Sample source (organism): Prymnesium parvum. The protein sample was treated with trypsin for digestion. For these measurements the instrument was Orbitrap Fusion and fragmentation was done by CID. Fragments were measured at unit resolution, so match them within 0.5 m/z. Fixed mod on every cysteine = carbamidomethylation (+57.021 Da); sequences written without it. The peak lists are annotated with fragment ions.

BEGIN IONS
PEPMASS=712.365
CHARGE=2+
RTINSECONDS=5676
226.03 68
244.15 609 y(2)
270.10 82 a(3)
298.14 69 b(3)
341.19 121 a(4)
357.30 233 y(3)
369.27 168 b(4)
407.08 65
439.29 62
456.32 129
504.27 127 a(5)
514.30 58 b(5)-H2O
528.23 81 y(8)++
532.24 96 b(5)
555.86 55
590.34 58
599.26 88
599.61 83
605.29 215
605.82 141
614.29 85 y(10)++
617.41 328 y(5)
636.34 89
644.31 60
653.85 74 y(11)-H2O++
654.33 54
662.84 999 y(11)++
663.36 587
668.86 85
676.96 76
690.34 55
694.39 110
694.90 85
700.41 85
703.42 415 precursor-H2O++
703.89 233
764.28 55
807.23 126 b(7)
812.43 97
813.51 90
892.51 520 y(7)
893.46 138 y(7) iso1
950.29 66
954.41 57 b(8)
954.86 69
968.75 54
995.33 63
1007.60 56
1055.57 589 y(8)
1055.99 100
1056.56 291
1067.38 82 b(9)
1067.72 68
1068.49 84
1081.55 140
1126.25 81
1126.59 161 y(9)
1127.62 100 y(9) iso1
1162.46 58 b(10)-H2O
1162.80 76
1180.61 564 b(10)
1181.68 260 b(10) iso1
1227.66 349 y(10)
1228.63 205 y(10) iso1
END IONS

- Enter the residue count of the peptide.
  Residues: 12.

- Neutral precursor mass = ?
  Take the m/z, subtract 1.00728, multiply what remains by 2, and you get 1422.715 Da.

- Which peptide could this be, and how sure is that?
  * VPTAYCDFLLPK (99%)

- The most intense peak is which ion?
  The signal at m/z 662.84 is annotated y(11)++: the last 11 residues (PTAYCDFLLPK), charge 2+.

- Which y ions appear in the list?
  y2, y3, y5, y7, y8, y9, y10 and y11.